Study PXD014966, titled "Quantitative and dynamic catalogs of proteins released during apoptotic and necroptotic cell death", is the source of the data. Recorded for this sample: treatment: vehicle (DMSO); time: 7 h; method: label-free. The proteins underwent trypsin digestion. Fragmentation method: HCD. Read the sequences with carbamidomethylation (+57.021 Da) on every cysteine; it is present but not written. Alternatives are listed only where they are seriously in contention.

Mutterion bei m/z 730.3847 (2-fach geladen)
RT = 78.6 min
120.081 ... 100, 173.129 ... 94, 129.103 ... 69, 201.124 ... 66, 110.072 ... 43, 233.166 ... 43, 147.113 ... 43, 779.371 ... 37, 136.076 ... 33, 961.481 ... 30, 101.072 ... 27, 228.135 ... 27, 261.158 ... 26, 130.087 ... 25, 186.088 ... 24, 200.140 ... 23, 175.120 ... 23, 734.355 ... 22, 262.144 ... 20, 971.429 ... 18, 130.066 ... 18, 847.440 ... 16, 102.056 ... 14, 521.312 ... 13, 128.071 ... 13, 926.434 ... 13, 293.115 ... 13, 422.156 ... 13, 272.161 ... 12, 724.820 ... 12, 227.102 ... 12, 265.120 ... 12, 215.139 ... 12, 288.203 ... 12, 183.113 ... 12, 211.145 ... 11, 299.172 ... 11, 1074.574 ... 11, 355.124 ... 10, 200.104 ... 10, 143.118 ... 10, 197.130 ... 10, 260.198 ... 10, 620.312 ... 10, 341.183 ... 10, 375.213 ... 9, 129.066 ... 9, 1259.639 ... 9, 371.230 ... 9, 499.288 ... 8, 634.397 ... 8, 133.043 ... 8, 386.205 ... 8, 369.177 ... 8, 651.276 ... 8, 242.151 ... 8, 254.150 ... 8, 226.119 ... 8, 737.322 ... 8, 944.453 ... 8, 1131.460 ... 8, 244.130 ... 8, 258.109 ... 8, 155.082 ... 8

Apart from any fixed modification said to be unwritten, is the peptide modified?
No.

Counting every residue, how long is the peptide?
13 residues.

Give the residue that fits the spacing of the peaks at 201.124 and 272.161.
With a residue mass of 71.037, alanine (A) matches the gap of 71.037.

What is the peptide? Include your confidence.
SLANLNLNNMLDK - confident

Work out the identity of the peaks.
173.129 -> a_2 | 129.103 -> y_1-18 | 201.124 -> b_2 | 147.113 -> y_1 | 961.481 -> y_8 | 130.087 -> y_1-17 | 734.355 -> y_6 | 262.144 -> y_2 | 847.440 -> y_7 | 272.161 -> b_3 | 183.113 -> b_2-18 | 299.172 -> internal LAN | 1074.574 -> y_9 | 620.312 -> y_5 | 1259.639 -> y_11 | 499.288 -> b_5 | 386.205 -> b_4 | 369.177 -> b_4-17 | 254.150 -> b_3-18 | 944.453 -> y_8-17 | 244.130 -> y_2-18

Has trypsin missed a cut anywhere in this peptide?
There are none.

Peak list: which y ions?
y1, y2, y5, y6, y7, y8, y9 and y11.

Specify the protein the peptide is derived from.
mRNA decay activator protein ZFP36L2 (ZFP36L2, P47974), residues 21 to 33.